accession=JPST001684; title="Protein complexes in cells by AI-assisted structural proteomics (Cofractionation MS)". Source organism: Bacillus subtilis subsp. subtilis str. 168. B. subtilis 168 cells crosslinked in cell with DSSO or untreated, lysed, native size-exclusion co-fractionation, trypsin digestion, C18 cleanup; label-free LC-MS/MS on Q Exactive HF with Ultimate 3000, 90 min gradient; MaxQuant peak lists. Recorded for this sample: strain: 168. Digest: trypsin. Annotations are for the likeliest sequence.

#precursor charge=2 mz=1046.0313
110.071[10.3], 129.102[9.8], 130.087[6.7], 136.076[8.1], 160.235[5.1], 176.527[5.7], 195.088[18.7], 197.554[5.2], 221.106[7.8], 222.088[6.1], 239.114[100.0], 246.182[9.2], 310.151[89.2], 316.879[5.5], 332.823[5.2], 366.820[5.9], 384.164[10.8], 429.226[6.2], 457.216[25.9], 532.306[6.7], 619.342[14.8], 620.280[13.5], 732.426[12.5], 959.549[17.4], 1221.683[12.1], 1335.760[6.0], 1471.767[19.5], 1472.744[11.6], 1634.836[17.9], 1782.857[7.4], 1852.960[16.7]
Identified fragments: 246.18 -> y2 +VK | 532.31 -> y5 +TGQ | 619.34 -> y6 +S | 732.43 -> y7 +I | 959.55 -> y9 +NL | 1221.68 -> y11 +YV | 1471.77 -> y13 +SY | 1634.84 -> y14 +Y | 1852.96 -> y16 +AF | 239.11 -> b2 +TH | 310.15 -> b3 +A | 457.22 -> b4 +F | 620.28 -> b5 +Y | 1472.74 -> b12 | 129.10 -> y1-18 | 130.09 -> y1-17 | 221.11 -> b2-18 | 429.23 -> a4 | 110.07 -> imm(H) | 136.08 -> imm(Y)
Hits:
#1 THAFYSYYVNLISTGQVK: 99%
Modified residues: none
Formula: C98H143N23O28
Matched intensity: 84%
Bond coverage: 10 of 17
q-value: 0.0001
Protein match: Surfactin synthase subunit 3 (srfAC, Q08787)
Protein's organism: Bacillus subtilis
Residues the ladder does not order: T1-H2, S6-Y7, Y8-V9, N10-L11, T14-Q16, V17-K18